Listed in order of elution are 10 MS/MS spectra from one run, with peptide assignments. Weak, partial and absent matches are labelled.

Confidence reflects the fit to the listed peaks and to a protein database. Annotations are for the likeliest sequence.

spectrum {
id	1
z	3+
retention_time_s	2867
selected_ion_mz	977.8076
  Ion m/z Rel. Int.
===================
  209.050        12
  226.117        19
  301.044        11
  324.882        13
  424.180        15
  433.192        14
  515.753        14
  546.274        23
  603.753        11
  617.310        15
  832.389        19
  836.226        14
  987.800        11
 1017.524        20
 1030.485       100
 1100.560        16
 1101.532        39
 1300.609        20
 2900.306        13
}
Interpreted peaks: 226.117 [int. PQ] | 433.192 [b4] | 515.753 [y12²⁺] | 546.274 [b5] | 617.310 [b6] | 832.389 [y10] | 1017.524 [b10] | 1030.485 [y12] | 1100.560 [b11-H2O] | 1101.532 [y13] | 1300.609 [y15]
Ranked matches:
* SAHHLALGMVTPQESAAQAPTGSAAGGAADR at M+1: highly likely, 90%

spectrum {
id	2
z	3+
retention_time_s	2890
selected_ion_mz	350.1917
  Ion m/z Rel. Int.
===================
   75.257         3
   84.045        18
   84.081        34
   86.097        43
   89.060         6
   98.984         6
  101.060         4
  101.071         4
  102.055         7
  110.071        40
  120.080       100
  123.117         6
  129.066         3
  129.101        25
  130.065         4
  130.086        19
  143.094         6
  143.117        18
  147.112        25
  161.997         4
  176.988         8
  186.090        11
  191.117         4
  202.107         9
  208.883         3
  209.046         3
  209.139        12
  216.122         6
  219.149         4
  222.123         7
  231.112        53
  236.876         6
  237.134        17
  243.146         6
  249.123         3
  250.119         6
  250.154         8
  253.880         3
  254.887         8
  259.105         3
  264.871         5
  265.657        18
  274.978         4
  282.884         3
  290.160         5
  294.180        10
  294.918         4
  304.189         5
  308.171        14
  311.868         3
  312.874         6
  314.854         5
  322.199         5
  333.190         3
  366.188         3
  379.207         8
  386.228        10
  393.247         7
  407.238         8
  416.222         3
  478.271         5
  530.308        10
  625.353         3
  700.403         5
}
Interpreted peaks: 84.045 [imm. E-H2O] | 84.081 [imm. K-NH3] | 86.097 [imm. L/I] | 101.071 [int. AG-CO] | 102.055 [a1] | 110.071 [imm. H] | 120.080 [imm. F] | 129.066 [int. AG] | 129.101 [y1-H2O] | 130.086 [y1-NH3] | 147.112 [y1] | 209.139 [int. HV-CO] | 237.134 [int. HV] | 249.123 [a2] | 259.105 [b2-H2O] | 265.657 [y4²⁺] | 294.180 [y2] | 308.171 [int. GLH] | 322.199 [y5²⁺] | 379.207 [int. AGLH] | 386.228 [y7²⁺] | 393.247 [y3] | 407.238 [int. GLHV] | 530.308 [y4]
Ranked matches:
* EFAGLHVFK at M+1: almost certain, 99%

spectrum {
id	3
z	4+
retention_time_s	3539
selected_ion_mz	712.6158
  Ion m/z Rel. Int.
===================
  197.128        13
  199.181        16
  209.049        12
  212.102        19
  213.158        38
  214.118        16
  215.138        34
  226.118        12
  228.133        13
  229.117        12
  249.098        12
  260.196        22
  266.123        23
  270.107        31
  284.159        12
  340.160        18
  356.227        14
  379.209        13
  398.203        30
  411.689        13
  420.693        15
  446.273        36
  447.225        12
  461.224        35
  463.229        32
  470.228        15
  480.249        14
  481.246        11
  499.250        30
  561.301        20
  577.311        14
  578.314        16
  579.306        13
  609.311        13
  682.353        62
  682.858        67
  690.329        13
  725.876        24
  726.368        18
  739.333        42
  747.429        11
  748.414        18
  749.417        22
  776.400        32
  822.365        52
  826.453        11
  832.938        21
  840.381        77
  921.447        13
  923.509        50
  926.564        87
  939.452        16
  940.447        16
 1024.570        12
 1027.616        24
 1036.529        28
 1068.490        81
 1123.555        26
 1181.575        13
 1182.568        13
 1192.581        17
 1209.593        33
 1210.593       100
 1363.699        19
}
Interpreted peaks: 197.128 [int. LT-H2O] | 212.102 [int. PN] | 215.138 [int. LT] | 229.117 [int. VE] | 249.098 [b2-NH3] | 260.196 [y2] | 266.123 [b2] | 340.160 [int. PNQ] | 379.209 [b3] | 411.689 [b8-H2O²⁺] | 420.693 [b8²⁺] | 446.273 [y3] | 461.224 [b9-H2O²⁺] | 463.229 [b4-NH3] | 470.228 [b9²⁺] | 480.249 [b4] | 561.301 [y4] | 682.353 [y11²⁺] | 682.858 [y11²⁺ 13C] | 725.876 [y12²⁺] | 739.333 [b7] | 776.400 [y13²⁺] | 822.365 [b8-H2O] | 826.453 [y6] | 832.938 [y14²⁺] | 840.381 [b8] | 921.447 [b9-H2O] | 923.509 [y7] | 939.452 [b9] | 940.447 [b9 13C] | 1068.490 [b10] | 1181.575 [b11] | 1363.699 [y11]
Ranked matches:
* HQLTSGDTVEILTSPNQTPHKDWLK at M+2: almost certain, 99%

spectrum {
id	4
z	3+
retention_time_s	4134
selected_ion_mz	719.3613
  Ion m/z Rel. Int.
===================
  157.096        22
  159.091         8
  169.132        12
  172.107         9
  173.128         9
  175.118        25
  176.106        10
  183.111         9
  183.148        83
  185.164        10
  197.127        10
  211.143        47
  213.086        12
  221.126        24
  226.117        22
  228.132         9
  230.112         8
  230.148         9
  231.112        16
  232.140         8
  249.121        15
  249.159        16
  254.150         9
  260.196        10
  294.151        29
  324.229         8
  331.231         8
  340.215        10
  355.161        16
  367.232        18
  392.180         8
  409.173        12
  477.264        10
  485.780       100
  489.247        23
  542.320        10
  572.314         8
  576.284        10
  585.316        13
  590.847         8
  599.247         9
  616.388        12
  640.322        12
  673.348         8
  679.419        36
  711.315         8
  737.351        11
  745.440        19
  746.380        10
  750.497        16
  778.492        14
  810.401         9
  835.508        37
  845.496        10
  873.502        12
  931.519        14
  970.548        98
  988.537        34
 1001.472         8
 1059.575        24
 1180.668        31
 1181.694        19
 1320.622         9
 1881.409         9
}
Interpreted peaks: 230.148 [y2-CH4SO] | 294.151 [y2] | 340.215 [b7²⁺] | 409.173 [y3] | 673.348 [y7-CH4SO] | 679.419 [b7] | 737.351 [y7] | 750.497 [a8] | 778.492 [b8] | 835.508 [b9]
Ranked matches:
* RLLAPGAVGFSSFDAGTVDM[Oxidation]K at M+1: more likely than not, 80%
* none of these: less likely, 20%

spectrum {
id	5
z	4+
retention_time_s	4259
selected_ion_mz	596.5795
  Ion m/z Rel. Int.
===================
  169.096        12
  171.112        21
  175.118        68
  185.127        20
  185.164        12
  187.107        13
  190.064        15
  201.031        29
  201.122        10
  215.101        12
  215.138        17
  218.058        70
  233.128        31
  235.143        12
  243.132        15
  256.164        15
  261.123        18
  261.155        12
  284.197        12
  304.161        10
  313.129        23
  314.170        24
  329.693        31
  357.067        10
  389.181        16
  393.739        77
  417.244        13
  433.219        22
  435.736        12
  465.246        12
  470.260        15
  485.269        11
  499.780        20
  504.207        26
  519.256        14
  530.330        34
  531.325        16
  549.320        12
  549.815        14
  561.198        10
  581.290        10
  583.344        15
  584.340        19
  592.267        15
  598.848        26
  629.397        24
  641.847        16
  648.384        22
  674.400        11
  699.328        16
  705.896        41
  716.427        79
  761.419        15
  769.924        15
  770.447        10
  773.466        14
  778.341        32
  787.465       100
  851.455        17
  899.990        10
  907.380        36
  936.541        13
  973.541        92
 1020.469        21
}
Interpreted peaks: 185.127 [b2] | 314.170 [b3] | 389.181 [int. PYQ] | 393.739 [y6²⁺] | 499.780 [y8²⁺] | 504.207 [int. PYQD] | 549.320 [y9²⁺] | 583.344 [b6] | 598.848 [y10²⁺] | 648.384 [y11²⁺] | 705.896 [y12²⁺] | 761.419 [y13-NH3²⁺] | 769.924 [y13²⁺] | 851.455 [y14²⁺] | 899.990 [y15²⁺]
Ranked matches:
* LAELGVPYQDVVVPDVRPMRK at M+2: almost certain, 99%

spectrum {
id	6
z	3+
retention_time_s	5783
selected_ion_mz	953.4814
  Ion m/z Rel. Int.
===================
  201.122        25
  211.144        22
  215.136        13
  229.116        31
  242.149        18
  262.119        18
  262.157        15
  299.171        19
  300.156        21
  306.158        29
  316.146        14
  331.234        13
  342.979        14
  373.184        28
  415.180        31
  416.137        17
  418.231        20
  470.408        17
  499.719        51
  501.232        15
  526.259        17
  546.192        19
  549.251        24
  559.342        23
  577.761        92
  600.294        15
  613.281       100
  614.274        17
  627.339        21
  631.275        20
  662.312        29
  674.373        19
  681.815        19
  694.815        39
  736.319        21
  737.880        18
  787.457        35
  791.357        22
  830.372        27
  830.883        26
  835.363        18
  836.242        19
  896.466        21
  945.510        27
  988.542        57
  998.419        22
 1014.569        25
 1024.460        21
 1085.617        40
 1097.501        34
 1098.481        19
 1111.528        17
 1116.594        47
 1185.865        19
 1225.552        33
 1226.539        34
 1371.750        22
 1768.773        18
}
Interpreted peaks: 201.122 [int. TV] | 229.116 [int. DL] | 299.171 [int. AQV] | 300.156 [int. DLA] | 331.234 [y3] | 415.180 [int. DLDA] | 499.719 [b9²⁺] | 526.259 [b5] | 549.251 [b10²⁺] | 559.342 [y5] | 577.761 [b11²⁺] | 613.281 [b12²⁺] | 674.373 [y6] | 694.815 [b13²⁺] | 787.457 [y7] | 830.372 [b16²⁺] | 835.363 [b8] | 998.419 [b9] | 1014.569 [y9] | 1085.617 [y10] | 1097.501 [b10] | 1225.552 [b12]
Ranked matches:
* TSTVHGHDYVGAYVGDLAQVIDLDAIK at M+1: almost certain, 99%

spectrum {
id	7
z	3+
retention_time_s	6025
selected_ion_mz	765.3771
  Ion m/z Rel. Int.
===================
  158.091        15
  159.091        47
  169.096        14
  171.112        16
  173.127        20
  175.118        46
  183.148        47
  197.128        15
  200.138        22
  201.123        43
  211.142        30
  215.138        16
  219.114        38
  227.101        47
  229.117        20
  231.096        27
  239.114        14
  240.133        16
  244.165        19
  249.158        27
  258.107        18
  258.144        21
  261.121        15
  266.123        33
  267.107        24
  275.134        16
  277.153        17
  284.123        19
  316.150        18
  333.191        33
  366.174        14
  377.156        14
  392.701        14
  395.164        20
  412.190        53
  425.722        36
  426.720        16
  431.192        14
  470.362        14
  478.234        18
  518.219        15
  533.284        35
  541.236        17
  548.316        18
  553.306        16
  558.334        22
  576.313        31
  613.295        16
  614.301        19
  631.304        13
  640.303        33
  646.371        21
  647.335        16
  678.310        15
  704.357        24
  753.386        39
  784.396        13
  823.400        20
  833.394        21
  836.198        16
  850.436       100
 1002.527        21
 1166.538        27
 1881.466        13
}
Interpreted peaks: 240.133 [int. SLG-H2O] | 258.107 [y2-NH3] | 258.144 [int. SLG] | 275.134 [y2] | 284.123 [int. GPE] | 316.150 [int. SID] | 366.174 [int. VEH] | 395.164 [y3-NH3] | 412.190 [y3] | 425.722 [y7²⁺] | 431.192 [b4] | 518.219 [b5] | 541.236 [y4] | 576.313 [int. PLVEH] | 613.295 [b6-H2O] | 614.301 [b6-H2O 13C] | 631.304 [b6] | 640.303 [y5] | 753.386 [y6] | 850.436 [y7] | 1166.538 [b11]
Ranked matches:
* FGPESLGYSIDIYPLVEHQQ at M+2: almost certain, 99%

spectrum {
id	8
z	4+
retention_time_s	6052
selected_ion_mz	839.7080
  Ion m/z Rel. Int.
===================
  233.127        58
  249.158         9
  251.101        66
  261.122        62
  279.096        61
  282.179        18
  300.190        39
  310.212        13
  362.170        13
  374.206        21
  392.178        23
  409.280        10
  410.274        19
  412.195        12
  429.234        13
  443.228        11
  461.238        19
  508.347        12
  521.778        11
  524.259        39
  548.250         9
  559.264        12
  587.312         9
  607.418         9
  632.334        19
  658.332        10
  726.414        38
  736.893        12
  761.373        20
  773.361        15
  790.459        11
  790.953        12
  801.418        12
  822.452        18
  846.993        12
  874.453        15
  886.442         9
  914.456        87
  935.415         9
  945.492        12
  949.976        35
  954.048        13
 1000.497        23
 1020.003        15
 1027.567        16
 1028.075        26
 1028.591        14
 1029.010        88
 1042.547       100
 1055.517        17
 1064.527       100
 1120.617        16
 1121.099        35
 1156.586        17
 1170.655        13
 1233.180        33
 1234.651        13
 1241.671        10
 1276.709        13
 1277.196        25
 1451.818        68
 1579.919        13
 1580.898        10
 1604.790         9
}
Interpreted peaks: 282.179 [b3-H2O] | 300.190 [b3] | 362.170 [int. FVD] | 374.206 [int. PYL] | 410.274 [int. KPLA] | 412.195 [int. PQW] | 429.234 [b4] | 461.238 [int. PYLS] | 521.778 [y10²⁺] | 548.250 [int. WFVD] | 559.264 [int. PQWF] | 632.334 [y6] | 658.332 [int. PQWFV] | 726.414 [y14²⁺] | 761.373 [y7] | 773.361 [int. PQWFVD] | 790.459 [y15²⁺] | 822.452 [y22³⁺] | 846.993 [y16²⁺] | 874.453 [y8] | 945.492 [y9] | 954.048 [y18²⁺] | 1027.567 [y19²⁺] | 1028.075 [y19²⁺ 13C] | 1042.547 [y10] | 1120.617 [y20²⁺] | 1170.655 [y11] | 1233.180 [y22²⁺] | 1241.671 [y12] | 1276.709 [y23²⁺] | 1451.818 [y14] | 1579.919 [y15]
Ranked matches:
* TVVEPYLSPQWFVDIKPLAKPAIEAVETGR at M+2: almost certain, 99%

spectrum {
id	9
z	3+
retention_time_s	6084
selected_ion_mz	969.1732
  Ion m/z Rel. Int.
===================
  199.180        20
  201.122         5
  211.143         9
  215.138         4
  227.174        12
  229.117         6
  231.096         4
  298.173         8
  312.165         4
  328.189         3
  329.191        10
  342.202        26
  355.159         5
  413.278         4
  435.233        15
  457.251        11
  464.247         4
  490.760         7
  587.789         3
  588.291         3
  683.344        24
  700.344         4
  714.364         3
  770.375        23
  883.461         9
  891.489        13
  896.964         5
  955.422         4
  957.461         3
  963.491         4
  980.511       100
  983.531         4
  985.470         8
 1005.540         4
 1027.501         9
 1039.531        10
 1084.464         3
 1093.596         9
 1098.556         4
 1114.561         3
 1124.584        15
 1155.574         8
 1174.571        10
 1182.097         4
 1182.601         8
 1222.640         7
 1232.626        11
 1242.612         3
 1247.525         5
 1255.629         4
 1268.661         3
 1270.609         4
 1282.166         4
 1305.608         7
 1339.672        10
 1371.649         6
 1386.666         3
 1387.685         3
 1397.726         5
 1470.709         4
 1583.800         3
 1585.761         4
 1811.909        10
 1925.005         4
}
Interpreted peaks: 199.180 [a2] | 201.122 [int. VT] | 211.143 [int. IP] | 227.174 [b2] | 229.117 [int. LD] | 298.173 [int. PLS] | 312.165 [y3-NH3] | 329.191 [y3] | 342.202 [b3] | 355.159 [int. PEQ] | 457.251 [y4] | 490.760 [y9²⁺] | 683.344 [y6] | 714.364 [b7] | 770.375 [y7] | 883.461 [y8] | 896.964 [y15²⁺] | 963.491 [y9-NH3] | 980.511 [y9] | 1039.531 [y18²⁺] | 1093.596 [y10] | 1124.584 [y20²⁺] | 1182.097 [y21²⁺] | 1182.601 [y21²⁺ 13C] | 1222.640 [y11] | 1232.626 [y22²⁺] | 1282.166 [y23²⁺] | 1339.672 [y24²⁺] | 1387.685 [y25-NH3²⁺] | 1397.726 [b13] | 1583.800 [b14] | 1811.909 [b16] | 1925.005 [b17]
Ranked matches:
* ILDVTDGLGLDREWVEIPLSPEQPGR at M+1: almost certain, 99%

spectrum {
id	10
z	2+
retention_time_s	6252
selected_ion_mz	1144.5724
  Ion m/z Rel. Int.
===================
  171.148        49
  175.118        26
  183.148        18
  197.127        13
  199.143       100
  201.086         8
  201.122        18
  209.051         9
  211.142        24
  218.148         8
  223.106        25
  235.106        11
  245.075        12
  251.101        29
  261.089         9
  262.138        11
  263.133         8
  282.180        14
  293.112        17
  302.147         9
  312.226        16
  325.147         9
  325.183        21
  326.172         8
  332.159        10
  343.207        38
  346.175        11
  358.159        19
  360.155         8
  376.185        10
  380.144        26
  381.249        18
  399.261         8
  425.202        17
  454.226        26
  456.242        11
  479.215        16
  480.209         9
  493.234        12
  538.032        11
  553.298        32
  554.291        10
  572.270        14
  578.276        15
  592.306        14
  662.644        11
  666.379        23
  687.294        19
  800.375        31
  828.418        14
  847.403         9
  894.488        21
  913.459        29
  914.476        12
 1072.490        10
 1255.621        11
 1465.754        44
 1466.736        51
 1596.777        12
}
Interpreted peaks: 171.148 [a2] | 199.143 [b2] | 262.138 [y2] | 312.226 [b3] | 325.183 [int. PLN] | 376.185 [int. LDF] | 380.144 [int. SYE] | 381.249 [b4-H2O] | 399.261 [b4] | 425.202 [y3] | 454.226 [int. PLNE] | 456.242 [int. LNEV] | 553.298 [int. PLNEV] | 572.270 [y4] | 666.379 [int. PLNEVI] | 687.294 [y5] | 800.375 [y6] | 913.459 [y7] | 1255.621 [y10] | 1465.754 [y12] | 1596.777 [y13]
Ranked matches:
* VVISYEMPLNEVILDFYDK at M+1: almost certain, 98%

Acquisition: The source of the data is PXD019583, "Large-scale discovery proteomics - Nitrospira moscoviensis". Organism: Nitrospira moscoviensis. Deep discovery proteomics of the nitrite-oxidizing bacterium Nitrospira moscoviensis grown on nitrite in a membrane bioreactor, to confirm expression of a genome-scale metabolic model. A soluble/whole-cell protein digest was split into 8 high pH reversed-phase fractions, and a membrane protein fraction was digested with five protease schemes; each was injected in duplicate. Sample details: run type: fraction series; strain: M-1; genome: NZ_CP011801.1; material: cells; medium: NOB mineral salts medium with nitrite; setting: membrane bioreactor, steady state; extract: soluble protein fraction, high pH reversed-phase fractionated; fraction: high pH fraction 6. Digest: trypsin. Data acquired on Q Exactive.